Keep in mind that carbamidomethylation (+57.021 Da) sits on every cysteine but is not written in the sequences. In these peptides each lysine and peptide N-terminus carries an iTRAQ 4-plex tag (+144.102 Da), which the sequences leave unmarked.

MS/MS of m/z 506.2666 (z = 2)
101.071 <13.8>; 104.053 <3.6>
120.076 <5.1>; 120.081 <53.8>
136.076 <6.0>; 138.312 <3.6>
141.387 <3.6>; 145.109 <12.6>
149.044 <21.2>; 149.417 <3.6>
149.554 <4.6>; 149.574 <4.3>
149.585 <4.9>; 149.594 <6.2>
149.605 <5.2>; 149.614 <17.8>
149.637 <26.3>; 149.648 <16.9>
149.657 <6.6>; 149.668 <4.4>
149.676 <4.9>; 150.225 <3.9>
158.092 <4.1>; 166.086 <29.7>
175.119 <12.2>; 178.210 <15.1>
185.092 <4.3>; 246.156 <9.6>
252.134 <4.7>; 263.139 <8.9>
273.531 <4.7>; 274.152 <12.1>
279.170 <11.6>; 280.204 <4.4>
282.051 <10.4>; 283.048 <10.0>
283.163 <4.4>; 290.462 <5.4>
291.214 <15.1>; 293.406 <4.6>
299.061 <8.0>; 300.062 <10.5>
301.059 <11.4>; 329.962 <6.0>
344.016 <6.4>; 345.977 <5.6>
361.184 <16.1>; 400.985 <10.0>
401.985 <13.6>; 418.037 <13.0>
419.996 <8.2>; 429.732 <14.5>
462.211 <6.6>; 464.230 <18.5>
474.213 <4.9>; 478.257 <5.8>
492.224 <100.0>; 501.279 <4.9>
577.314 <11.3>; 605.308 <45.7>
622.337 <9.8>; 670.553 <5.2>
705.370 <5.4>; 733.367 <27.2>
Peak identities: y1 +F at 166.09; y2 +L at 279.17; b1 +E at 274.15; b2 +S at 361.18; b3 +M at 492.22; b4 +I at 605.31; b5 +Q at 733.37; b3-H2O at 474.21; a1 at 246.16; a3 at 464.23; a4 at 577.31; a5 at 705.37; imm. Q at 101.07; imm. M at 104.05; imm. F at 120.08; tag ion at 145.11
Candidates: {"ESMIQLF": 0.98}
Modified residues: only the fixed ones
Calculated monoisotopic mass: 1010.5229 Da
Mass error: -4.2 ppm
Explained intensity: 49%
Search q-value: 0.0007
Observed mass: 1010.519 Da
Order taken from the database: none

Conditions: Organism: Mus musculus. Recorded for this sample: material: sperm; itraq mix: Cmtm4 knockout and wild type. Cleaved with trypsin. The mass spectrometer used for acquisition was Q Exactive.